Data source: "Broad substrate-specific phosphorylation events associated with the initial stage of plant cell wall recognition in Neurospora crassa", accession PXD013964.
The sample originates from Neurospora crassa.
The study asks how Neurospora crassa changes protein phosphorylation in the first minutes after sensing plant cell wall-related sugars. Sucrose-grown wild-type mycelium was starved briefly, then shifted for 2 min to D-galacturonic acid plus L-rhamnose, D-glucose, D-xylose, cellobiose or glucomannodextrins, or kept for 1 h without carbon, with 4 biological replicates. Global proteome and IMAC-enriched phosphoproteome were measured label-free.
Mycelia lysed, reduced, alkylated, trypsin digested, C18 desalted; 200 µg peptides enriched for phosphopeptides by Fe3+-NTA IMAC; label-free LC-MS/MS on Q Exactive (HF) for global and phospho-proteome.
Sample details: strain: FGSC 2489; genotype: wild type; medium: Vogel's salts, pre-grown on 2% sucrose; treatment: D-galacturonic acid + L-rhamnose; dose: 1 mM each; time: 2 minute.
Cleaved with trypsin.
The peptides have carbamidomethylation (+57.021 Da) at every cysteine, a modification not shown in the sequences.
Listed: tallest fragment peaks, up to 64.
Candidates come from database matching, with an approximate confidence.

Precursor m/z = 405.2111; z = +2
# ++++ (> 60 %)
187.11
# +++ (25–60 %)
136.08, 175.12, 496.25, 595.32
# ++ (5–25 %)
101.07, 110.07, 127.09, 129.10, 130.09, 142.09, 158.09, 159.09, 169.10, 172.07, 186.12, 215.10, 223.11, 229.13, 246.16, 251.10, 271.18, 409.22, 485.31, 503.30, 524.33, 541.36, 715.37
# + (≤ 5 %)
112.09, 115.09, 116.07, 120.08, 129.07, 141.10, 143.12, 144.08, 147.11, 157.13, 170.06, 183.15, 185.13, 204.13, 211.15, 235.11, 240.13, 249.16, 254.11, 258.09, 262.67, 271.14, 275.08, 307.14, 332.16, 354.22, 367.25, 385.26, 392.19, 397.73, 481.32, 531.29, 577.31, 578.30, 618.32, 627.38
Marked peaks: 112.09 [imm. R-NH3], 136.08 [imm. Y], 158.09 [y1-NH3], 175.12 [y1], 187.11 [a2], 215.10 [b2], 223.11 [int. SY-CO], 229.13 [y2-NH3], 235.11 [int. YA], 246.16 [y2], 251.10 [int. SY], 392.19 [y3-NH3], 409.22 [y3], 496.25 [y4], 577.31 [y5-H2O], 578.30 [y5-NH3], 595.32 [y5]
Peptide matches:
  DVVSYAR - near certain
Intensity explained: 57%
Bond coverage: 5 of 6
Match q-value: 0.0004
Source protein: proline--tRNA ligase (NCU04449, Q7RWB7)
Location: 411-417
Observed mass: 808.408 Da